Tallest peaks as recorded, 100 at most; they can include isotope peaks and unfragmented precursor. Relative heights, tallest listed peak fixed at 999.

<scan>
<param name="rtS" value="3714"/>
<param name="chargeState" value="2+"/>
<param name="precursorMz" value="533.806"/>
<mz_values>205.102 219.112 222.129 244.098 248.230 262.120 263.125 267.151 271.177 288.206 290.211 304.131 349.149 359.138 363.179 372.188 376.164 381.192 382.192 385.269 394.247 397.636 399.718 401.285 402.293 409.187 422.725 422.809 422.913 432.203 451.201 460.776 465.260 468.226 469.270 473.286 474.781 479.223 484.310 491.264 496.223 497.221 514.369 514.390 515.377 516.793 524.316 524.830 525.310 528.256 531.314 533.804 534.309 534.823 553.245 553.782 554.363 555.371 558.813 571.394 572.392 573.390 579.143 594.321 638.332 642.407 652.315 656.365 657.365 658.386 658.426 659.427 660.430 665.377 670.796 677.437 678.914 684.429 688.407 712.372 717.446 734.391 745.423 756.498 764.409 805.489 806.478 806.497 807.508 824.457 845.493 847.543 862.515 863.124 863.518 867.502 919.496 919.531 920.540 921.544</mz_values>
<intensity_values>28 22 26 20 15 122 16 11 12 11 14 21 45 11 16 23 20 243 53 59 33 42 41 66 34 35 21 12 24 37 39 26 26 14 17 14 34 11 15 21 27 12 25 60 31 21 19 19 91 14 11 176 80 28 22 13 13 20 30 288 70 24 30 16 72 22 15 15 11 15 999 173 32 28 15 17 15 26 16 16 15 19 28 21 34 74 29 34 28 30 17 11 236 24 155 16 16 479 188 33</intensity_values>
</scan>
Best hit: FGGFSGLLLR (confidence 99%)
Elemental formula: C51H79N13O12 | Cleavages seen: 8 of 9 | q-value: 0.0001 | Species: Bos taurus | Measured neutral mass: 1065.597 Da | Order not fixed by the main ion series: L9-R10
Peaks accounted for:
ion	m/z
y6	658.426
y9	919.531
y5	571.394
a4	381.192
y8	862.515
y9 M+1	920.540
prec^2	533.804
y6 M+1	659.427
y8 M+1	863.518
b3	262.120
prec^2 M+1	534.309
y7	805.489
y5 M+1	572.392
y3	401.285
a4 M+1	382.192
internal-GGFS	349.149
b4	409.187
y7 M+1	806.497
y7-H2O^2	394.247
y9 M+2	921.544
y6 M+2	660.430
b5	496.223
y4	514.369
y5 M+2	573.390
b6	553.245
y8-NH3	845.493
b3 M+1	263.125
a5	468.226
y5-NH3	554.363
y2-NH3	271.177
y2	288.206

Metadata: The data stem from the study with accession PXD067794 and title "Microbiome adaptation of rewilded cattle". Biological source: Bos taurus. The study examines the gut microbiome of a herd of rewilded cattle foraging on forest plants, grasses and seaweeds, using metagenomics, metaproteomics and plant DNA sequencing. Faecal samples from one collection period were analysed by metaproteomics to see which forages are digested and how microbial functions look. Sample conditions: material: feces; setting: rewilded free-ranging herd, forest and coastal foraging; extract: microbial cell protein, in-gel tryptic digest. The peptides come from proteins digested with trypsin. Instrument = timsTOF Pro.